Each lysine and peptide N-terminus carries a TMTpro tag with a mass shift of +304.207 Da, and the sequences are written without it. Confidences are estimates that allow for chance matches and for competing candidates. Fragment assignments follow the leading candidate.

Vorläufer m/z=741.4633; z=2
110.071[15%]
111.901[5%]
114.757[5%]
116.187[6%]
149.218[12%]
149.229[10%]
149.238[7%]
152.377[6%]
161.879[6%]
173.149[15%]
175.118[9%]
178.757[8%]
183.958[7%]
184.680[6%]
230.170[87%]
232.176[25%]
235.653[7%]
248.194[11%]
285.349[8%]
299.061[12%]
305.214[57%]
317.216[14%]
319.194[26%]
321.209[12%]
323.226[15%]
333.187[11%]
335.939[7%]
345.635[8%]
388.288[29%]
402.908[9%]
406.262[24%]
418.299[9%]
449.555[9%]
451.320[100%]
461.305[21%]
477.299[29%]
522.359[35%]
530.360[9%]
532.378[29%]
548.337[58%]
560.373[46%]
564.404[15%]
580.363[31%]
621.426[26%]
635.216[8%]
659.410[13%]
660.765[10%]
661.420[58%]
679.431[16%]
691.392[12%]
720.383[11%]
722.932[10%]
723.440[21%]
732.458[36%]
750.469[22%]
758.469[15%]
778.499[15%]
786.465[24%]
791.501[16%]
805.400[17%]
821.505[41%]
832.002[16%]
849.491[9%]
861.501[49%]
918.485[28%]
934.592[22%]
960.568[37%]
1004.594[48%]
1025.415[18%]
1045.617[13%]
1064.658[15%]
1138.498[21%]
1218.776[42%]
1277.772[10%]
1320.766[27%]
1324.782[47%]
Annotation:
451.320 y1
522.359 y2
621.426 y3
750.469 y4
821.505 y5
934.592 y6
406.262 b1
477.299 b2
548.337 b3
661.420 b4
732.458 b5
861.501 b6
960.568 b7
305.214 intact tag
Sequence: TAAIAEVAK
Est. probability: 0.99
Competing matches: none in contention
Modified residues: only the fixed ones
Theoretical neutral mass: 1480.9110 Da
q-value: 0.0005
Organism: Mus musculus
Observed mass: 1480.912 Da

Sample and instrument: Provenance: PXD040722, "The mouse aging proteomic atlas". organism=Mus musculus. The sample: strain: C57BL/6J; genotype: wild type; mixed in run: ages 6, 15, 24 and 30 months. Enzyme: trypsin. The instrument used was Orbitrap Fusion Lumos.